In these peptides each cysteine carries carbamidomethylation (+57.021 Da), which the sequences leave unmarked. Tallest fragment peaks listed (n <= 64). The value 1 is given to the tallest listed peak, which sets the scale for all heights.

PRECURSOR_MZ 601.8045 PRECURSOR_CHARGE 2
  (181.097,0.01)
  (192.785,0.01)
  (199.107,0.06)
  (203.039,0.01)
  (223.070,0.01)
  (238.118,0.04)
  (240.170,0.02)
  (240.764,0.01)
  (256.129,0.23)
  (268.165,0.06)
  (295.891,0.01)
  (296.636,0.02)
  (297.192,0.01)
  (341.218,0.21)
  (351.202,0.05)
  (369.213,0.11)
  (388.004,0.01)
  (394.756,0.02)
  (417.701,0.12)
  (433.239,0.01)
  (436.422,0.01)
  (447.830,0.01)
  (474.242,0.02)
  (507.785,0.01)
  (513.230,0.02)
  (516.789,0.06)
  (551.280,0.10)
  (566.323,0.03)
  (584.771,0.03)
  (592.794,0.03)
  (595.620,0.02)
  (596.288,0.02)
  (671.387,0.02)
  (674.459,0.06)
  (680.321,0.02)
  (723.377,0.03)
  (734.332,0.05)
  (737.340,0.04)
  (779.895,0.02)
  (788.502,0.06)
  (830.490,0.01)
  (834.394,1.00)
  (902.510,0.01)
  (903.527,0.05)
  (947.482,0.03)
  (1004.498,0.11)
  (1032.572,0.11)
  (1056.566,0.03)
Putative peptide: TPGLPGESTTSR - 0.99
Mods: none
Theoretical neutral mass: 1201.5939 Da
Intensity explained: 73%
Backbone bonds with an ion: 6 of 11
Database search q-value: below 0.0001
Protein: Putative mitochondrial phosphate carrier protein (CTHT_0005820, G0RY88)
Organism: Chaetomium thermophilum
Residues the ladder does not order: T1-P2, S8-R12
Peaks accounted for:
- 181.097: b2-H2O
- 199.107: b2
- 238.118: b3-H2O
- 256.129: b3
- 268.165: int(PGL)
- 341.218: a4
- 351.202: b4-H2O
- 369.213: b4
- 417.701: y8++
- 474.242: y9++
- 551.280: y5
- 592.794: p-H2O++
- 680.321: y6
- 737.340: y7
- 834.394: y8
- 947.482: y9
- 1004.498: y10

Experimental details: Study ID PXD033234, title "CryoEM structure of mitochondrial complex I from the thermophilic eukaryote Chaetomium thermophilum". Species: Thermochaetoides thermophila. Mitochondrial complex I was purified from the thermophilic fungus Chaetomium thermophilum for a cryo-EM structure study. A single proteomic run checks the protein composition of the purified complex. The sample: material: purified mitochondrial complex I. Proteins were cut into peptides with trypsin. Spectra from Orbitrap Fusion Lumos, fragmentation method HCD.